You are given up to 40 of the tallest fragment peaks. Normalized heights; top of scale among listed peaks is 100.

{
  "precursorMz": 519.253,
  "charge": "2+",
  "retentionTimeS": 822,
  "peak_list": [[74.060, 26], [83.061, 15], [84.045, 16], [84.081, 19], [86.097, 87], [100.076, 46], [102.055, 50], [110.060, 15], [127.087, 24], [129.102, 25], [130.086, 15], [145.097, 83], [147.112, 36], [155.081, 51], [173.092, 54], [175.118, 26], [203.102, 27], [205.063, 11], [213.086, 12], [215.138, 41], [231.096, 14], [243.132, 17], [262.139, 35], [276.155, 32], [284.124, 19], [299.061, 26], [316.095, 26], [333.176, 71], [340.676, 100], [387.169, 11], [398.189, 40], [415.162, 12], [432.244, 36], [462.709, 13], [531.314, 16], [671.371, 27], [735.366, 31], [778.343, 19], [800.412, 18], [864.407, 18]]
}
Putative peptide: LEDEGRYR
P(correct): 95%
Modified residues: none
Formula: C43H68N14O16
Calculated mass: 1036.4938 Da
Intensity explained: 35%
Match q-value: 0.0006
Source protein: Hyaluronan and proteoglycan link protein 2 (HAPLN2, Q9GZV7)
Protein's organism: Homo sapiens
Peak assignments: 175.12 -> y1; 276.16 -> y4^2; 340.68 -> y5^2; 398.19 -> y6^2; 462.71 -> y7^2; 243.13 -> b2; 778.34 -> y6-17; 215.14 -> a2; 84.05 -> immonium E-18; 86.10 -> immonium L/I; 102.06 -> immonium E
Another precursor seems to contribute: ATEGM(+15.99)VVADK (2+), giving 147.11 -> y1; 173.09 -> b2; 262.14 -> y2; 333.18 -> y3; 432.24 -> y4; 531.31 -> y5; 735.37 -> y7; 864.41 -> y8

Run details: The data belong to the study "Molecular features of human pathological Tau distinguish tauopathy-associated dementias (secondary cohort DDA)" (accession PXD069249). The sample is from Homo sapiens. Conditions of this sample: material: brain tissue, Brodmann area 39; extract: sarkosyl-insoluble fraction; clinical group: corticobasal degeneration. Proteolysis: trypsin. The mass spectrometer used was Q Exactive HF, with HCD as the fragmentation method.